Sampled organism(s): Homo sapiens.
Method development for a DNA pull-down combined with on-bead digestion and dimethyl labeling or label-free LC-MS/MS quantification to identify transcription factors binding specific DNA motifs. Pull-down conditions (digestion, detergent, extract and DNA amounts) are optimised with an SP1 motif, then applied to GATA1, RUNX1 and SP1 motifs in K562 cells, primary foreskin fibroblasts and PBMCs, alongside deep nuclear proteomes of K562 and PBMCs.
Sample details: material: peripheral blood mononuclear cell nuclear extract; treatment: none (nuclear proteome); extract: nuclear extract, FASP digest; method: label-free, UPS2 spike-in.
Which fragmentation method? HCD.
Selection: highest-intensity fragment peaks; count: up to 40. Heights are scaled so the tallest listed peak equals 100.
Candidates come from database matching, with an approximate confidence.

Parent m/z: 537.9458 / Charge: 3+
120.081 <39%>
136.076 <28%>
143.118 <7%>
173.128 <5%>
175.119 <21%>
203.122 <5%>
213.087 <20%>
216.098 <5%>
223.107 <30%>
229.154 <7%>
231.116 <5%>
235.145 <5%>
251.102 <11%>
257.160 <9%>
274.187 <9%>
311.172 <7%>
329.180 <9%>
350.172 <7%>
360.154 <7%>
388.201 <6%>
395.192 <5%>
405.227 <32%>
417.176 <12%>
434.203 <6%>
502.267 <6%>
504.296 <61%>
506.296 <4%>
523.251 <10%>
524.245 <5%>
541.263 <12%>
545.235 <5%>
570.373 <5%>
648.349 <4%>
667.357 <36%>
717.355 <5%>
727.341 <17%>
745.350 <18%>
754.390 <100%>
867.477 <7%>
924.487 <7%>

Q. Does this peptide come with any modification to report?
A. Nope.

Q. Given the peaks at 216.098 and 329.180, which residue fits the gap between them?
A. Taking the difference yields 113.082, in agreement with leucine or isoleucine (L/I), residue mass 113.084.

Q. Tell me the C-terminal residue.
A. Arginine, i.e. R.

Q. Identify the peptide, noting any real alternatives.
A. QSLPDFGISYVMVR
ID confidence: secure, 99%
Competing matches: n/a

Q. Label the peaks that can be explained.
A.
175.119 → y1+
274.187 → y2+
405.227 → y3+
504.296 → y4+
667.357 → y5+
754.390 → y6+
867.477 → y7+
924.487 → y8+
216.098 → b2+
329.180 → b3+
541.263 → b5+
745.350 → b7+
257.160 → y2-NH3+
388.201 → y3-NH3+
311.172 → b3-H2O+
523.251 → b5-H2O+
727.341 → b7-H2O+
717.355 → a7+
203.122 → VM-CO internal
213.087 → PD internal
223.107 → SY-CO internal
231.116 → VM internal
251.102 → SY internal
350.172 → SYV internal
360.154 → PDF internal
417.176 → PDFG internal
120.081 → immonium F
136.076 → immonium Y